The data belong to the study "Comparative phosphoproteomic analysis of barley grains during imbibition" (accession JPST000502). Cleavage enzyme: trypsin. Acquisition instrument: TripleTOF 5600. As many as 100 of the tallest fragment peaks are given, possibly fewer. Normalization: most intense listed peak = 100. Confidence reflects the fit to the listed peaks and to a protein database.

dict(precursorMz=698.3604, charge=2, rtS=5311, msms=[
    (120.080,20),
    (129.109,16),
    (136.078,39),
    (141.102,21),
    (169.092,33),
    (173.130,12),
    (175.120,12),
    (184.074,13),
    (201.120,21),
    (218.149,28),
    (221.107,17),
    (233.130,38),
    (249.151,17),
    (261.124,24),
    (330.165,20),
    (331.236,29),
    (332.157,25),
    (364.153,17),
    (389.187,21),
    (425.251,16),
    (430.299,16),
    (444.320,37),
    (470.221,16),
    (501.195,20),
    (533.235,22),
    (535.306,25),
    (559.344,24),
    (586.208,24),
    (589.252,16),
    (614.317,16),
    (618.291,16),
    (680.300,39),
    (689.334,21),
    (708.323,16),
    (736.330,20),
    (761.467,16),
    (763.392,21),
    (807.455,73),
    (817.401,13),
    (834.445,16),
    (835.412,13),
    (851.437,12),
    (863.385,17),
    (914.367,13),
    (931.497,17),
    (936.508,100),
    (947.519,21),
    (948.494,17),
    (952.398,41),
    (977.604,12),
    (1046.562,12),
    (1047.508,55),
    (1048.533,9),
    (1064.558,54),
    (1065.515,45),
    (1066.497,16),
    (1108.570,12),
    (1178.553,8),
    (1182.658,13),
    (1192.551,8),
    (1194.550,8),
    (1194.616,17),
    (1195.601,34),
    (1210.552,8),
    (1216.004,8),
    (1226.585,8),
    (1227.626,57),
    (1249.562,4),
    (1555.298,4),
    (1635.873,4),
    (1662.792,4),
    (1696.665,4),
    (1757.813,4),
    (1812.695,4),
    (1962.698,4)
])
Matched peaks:
y2 +AK	218.149
y3 +L	331.236
y4 +I	444.320
y5 +D	559.344
y7 +FT	807.455
y8 +E	936.508
y9 +Q	1064.558
y10 +Y	1227.626
y10++	614.317
b3 +APY	332.157
b5 +QE	589.252
b6 +F	736.330
b8 +TD	952.398
b10 +IL	1178.553
y2-NH3	201.120
y9-H2O	1046.562
a2	141.102
internal PY-CO	233.130
internal PY	261.124
internal TDI	330.165
imm. F	120.080
imm. Y	136.078
First choice: APYQEFTDILAK, very high
PTMs: none
Chemical formula: C65H98N14O20
Calculated mass: 1394.7082 Da
Mass error: -1.4 ppm
Matched intensity: 46%
Observed mass: 1394.706 Da
Residues whose order the peaks leave open: A1-P2, A11-K12